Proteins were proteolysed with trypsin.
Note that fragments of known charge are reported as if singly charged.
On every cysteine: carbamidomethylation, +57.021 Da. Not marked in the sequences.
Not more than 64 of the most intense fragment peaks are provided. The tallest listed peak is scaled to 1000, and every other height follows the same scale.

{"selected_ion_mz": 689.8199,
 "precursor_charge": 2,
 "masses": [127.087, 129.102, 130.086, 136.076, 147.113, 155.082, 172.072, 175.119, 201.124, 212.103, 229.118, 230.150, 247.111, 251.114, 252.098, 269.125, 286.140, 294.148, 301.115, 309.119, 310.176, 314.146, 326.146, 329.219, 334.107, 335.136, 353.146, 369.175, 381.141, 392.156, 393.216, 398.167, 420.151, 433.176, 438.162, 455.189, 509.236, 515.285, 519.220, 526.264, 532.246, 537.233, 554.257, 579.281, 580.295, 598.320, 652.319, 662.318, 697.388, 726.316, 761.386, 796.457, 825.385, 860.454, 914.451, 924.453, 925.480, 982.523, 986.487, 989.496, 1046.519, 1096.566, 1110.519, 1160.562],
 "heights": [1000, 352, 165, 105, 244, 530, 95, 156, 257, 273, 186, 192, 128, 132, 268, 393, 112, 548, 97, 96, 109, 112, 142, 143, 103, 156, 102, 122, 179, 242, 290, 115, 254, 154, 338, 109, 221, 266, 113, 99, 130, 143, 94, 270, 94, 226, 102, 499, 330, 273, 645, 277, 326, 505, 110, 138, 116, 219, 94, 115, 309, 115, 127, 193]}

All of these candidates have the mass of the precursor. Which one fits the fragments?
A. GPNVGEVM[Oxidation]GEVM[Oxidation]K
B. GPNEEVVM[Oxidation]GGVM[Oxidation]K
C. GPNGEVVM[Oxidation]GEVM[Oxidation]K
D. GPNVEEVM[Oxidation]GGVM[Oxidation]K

Result: C, GPNGEVVM[Oxidation]GEVM[Oxidation]K.

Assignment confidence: 0.99
Peak assignments: 147.113 -> y1; 294.148 -> y2; 393.216 -> y3; 579.281 -> y5; 726.316 -> y6; 825.385 -> y7; 924.453 -> y8; 1110.519 -> y10; 155.082 -> b2; 269.125 -> b3; 326.146 -> b4; 455.189 -> b5; 554.257 -> b6; 129.102 -> y1-H2O; 130.086 -> y1-NH3; 230.150 -> y2-CH4SO; 329.219 -> y3-CH4SO; 515.285 -> y5-CH4SO; 662.318 -> y6-CH4SO; 761.386 -> y7-CH4SO; 860.454 -> y8-CH4SO; 989.496 -> y9-CH4SO; 1046.519 -> y10-CH4SO; 1160.562 -> y11-CH4SO; 251.114 -> b3-H2O; 252.098 -> b3-NH3; 309.119 -> b4-NH3; 438.162 -> b5-NH3; 537.233 -> b6-NH3; 127.087 -> a2; 526.264 -> a6; 286.140 -> internal GEV; 301.115 -> internal NGE; 334.107 -> internal M[Oxidation]GE; 398.167 -> internal PNGE; 433.176 -> internal VM[Oxidation]GE